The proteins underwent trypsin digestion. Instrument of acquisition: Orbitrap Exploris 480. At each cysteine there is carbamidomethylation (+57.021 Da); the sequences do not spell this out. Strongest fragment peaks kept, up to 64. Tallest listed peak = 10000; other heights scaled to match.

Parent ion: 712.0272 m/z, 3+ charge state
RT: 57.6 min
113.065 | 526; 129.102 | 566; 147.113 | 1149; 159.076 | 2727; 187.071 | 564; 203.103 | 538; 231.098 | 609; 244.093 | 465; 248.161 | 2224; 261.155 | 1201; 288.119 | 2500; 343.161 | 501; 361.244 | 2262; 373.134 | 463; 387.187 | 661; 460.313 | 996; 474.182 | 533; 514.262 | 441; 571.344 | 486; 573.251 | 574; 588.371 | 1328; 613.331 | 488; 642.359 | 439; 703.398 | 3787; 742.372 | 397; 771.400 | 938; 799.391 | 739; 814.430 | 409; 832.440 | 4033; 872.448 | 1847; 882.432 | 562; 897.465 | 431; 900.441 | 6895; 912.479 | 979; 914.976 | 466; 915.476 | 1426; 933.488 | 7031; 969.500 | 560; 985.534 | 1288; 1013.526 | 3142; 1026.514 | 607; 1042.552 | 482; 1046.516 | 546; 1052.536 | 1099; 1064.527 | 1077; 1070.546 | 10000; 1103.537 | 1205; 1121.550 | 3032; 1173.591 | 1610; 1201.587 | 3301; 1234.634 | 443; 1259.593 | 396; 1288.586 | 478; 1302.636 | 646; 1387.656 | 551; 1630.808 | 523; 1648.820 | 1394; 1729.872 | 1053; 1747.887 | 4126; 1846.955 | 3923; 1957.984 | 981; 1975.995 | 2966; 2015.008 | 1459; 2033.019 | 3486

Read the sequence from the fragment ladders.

Given a precursor m/z of 712.0272 and a charge of 3+, the neutral mass equals 2133.060 Da.

Stepping through the y ions from the C-terminus, beginning from water plus a proton (19.018):
y1 147.113: +128.095 = K
y2 248.161: +101.048 = T
y3 361.244: +113.083 = L/I
y4 460.313: +99.069 = V
y5 588.371: +128.058 = Q
y6 703.398: +115.027 = D
y7 832.440: +129.042 = E
y8 933.488: +101.048 = T
y9 1064.527: +131.039 = M
y10 1121.550: +57.023 = G
y11 1234.634: +113.084 = L/I
y? 1648.820: +414.186 = an unassigned stretch
y? 1747.887: +99.067 = V
y? 1846.955: +99.068 = V
y? 1975.995: +129.040 = E
y? 2033.019: +57.024 = G
What remains between the final y ion and the whole peptide (MH+)? 101.05 = T

b ions in order from the N-terminus, measured from a proton (1.007):
b2 159.076: +158.069 = maybe A + S, or G + T; order not shown
b3 288.119: +129.043 = E
b4 387.187: +99.068 = V
b6 642.359: +255.172 = maybe R + V; order not shown
b7 771.400: +129.041 = E
b8 900.441: +129.041 = E
b9 1013.526: +113.085 = L/I
b10 1070.546: +57.020 = G
b11 1201.587: +131.041 = M
b12 1302.636: +101.049 = T

Between the cleavages of b 642.359 and y 1648.820, by the precursor mass: 156.10 = R

Match = TGEVVREELGMTEDQVLTK, mass (calc.) = 2133.062 Da. Caveat: nothing in these steps tells L from I.

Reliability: high
Peak annotations: 147.113 is y(1), 248.161 is y(2), 361.244 is y(3), 460.313 is y(4), 588.371 is y(5), 703.398 is y(6), 832.440 is y(7), 933.488 is y(8), 1064.527 is y(9), 1121.550 is y(10), 1234.634 is y(11), 1648.820 is y(14), 1747.887 is y(15), 1846.955 is y(16), 1975.995 is y(17), 2033.019 is y(18), 159.076 is b(2), 288.119 is b(3), 387.187 is b(4), 642.359 is b(6), 771.400 is b(7), 900.441 is b(8), 1013.526 is b(9), 1070.546 is b(10), 1201.587 is b(11), 1302.636 is b(12), 129.102 is y(1)-H2O, 571.344 is y(5)-NH3, 814.430 is y(7)-H2O, 915.476 is y(8)-H2O, 1046.516 is y(9)-H2O, 1103.537 is y(10)-H2O, 1630.808 is y(14)-H2O, 1729.872 is y(15)-H2O, 914.976 is y(16)-H2O++, 1957.984 is y(17)-H2O, 2015.008 is y(18)-H2O, 882.432 is b(8)-H2O, 1052.536 is b(10)-H2O, 872.448 is a(8), 985.534 is a(9), 1042.552 is a(10), 1173.591 is a(11), 187.071 is internal GE, 203.103 is internal TE-CO, 231.098 is internal TE, 244.093 is internal DQ, 343.161 is internal DQV, 373.134 is internal EDQ, 474.182 is internal TEDQ, 514.262 is internal VREE